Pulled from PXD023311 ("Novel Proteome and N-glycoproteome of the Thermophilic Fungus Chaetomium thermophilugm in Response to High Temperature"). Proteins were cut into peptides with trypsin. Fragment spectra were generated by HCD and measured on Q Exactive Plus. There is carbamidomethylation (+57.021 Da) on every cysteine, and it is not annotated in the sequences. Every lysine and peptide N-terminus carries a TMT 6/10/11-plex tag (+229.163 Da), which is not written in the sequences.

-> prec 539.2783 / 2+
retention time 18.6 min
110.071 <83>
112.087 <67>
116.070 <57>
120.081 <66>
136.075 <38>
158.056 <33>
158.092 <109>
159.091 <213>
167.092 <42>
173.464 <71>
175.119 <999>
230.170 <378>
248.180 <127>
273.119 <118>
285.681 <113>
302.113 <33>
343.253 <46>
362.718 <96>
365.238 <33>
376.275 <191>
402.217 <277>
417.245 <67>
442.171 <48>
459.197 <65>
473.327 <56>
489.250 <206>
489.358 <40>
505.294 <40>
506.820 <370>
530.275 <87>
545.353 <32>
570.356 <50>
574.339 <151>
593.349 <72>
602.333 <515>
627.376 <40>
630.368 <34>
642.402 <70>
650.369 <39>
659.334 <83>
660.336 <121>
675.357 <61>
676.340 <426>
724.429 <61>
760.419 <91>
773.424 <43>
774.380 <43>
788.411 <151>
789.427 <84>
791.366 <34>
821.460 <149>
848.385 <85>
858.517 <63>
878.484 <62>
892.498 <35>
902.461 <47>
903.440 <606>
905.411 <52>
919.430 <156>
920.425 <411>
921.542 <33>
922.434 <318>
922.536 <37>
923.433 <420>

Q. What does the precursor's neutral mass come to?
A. Result 1076.542 Da; calc: (m/z − 1.00728) × 2.

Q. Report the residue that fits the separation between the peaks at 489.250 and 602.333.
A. Observed 113.083, residue mass 113.084, matched to leucine or isoleucine (L/I).

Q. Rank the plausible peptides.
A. GDSLWDR
How sure: confident, 99%

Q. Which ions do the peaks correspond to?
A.
y1: 175.119
y5: 676.340
y6: 791.366
b2: 402.217
b3: 489.250
b4: 602.333
b5: 788.411
b6: 903.440
y1-NH3: 158.092
y2-NH3: 273.119
y3-NH3: 459.197
a4: 574.339
a5: 760.419
prec-H2O^2+: 530.275
internal-WD: 302.113
imm R-NH3: 112.087
imm W: 159.091
whole tag: 230.170

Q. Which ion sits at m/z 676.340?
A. What appears at m/z 676.340 is y5, namely the last 5 residues (SLWDR), charge 1+.